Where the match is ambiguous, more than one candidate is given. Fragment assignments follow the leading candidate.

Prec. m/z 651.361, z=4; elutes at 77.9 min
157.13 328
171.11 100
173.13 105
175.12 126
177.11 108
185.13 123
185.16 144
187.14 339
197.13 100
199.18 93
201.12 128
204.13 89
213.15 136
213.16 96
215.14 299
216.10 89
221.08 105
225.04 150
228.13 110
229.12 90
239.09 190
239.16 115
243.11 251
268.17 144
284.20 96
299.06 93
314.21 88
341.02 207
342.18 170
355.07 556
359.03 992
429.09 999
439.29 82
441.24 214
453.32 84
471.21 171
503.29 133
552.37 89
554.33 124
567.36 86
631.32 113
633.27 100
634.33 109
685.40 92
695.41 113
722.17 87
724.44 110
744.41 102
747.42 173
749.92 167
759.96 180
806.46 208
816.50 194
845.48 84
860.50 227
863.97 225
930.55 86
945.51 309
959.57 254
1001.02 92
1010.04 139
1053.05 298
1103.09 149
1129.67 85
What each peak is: y2 (204.13), y5 (567.36), y11++ (685.40), y12++ (749.92), y13++ (806.46), y14++ (863.97), y15++ (945.51), y17++ (1053.05), b2 (185.13), y16-NH3++ (1001.02), b3-H2O (268.17), b7-H2O (695.41), a2 (157.13), int. LLG (284.20), int. TLV (314.21)
Best hit: AITLVSQYDIELYQRIEHLLGK
Conf.: 90%
Other candidates: n/a
PTMs: none; Chemical formula: C119H192N30O35; Organism: Drosophila melanogaster; Order not fixed by the main ion series: A1-I2, T3-V5, S6-Q7, L12-E17, H18-L20, G21-K22

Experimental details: The sample was sourced from Drosophila melanogaster. Sample details: material: ovary; genotype: transgenic Zucchini-TurboID; treatment: bait: Zucchini-TurboID; extract: streptavidin-enriched biotinylated peptides. The proteins were cleaved with trypsin. Mass spectrometer Orbitrap Eclipse, fragmentation HCD.